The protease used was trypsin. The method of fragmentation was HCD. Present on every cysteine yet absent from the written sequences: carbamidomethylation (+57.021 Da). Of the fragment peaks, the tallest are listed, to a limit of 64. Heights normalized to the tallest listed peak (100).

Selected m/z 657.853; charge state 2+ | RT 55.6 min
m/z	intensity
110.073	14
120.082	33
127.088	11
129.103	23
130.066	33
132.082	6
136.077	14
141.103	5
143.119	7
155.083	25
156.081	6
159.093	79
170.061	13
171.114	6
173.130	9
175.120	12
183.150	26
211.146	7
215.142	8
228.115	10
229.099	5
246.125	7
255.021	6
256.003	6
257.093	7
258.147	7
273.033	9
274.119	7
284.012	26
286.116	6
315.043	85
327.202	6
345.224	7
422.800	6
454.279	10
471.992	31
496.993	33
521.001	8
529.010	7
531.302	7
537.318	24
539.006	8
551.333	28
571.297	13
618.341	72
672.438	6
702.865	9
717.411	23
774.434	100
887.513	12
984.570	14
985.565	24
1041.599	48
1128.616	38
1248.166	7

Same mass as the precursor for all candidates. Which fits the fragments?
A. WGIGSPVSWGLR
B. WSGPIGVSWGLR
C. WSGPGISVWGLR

Answer: B

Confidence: 99%
Peak identities: internal GP-28 127.088, internal IG-28 143.119, internal GP 155.083, W immonium 159.093, internal IG 171.114, y1 175.120, internal PI-28 183.150, internal PI 211.146, a2 246.125, b2 274.119, y3 345.224, y4 531.302, y5 618.341, y6 717.411, y7 774.434, y8 887.513, y9 984.570, y10 1041.599, y11 1128.616